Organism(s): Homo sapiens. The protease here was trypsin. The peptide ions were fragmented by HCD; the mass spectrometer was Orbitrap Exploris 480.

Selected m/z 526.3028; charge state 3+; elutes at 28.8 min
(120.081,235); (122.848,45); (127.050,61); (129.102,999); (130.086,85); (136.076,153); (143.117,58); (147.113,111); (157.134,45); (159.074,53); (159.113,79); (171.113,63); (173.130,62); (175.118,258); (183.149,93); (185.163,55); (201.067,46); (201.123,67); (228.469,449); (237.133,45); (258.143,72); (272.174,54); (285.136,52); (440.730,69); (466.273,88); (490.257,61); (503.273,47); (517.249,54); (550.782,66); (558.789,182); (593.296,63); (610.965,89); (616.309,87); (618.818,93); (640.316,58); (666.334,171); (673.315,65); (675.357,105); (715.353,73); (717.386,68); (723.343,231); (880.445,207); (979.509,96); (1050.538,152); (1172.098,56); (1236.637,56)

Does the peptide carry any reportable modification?
No, there is none to report.

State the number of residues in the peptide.
13 amino acid residues.

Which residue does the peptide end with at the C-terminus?
It is arginine (R).

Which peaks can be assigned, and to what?
175.118 is y1, 466.273 is y3, 717.386 is y5, 880.445 is y6, 440.730 is y6++, 979.509 is y7, 490.257 is y7++, 1050.538 is y8, 1236.637 is y10, 618.818 is y10++, 675.357 is y11++, 258.143 is int SVA, 136.076 is immonium Y

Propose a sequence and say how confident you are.
KVLSVAVYNHYKR
Confidence: secure, 99%
Alternative assignments: none

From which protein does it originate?
ATP-dependent clpX-like chaperone, mitochondrial (CLPX, O76031), residues 188 to 200.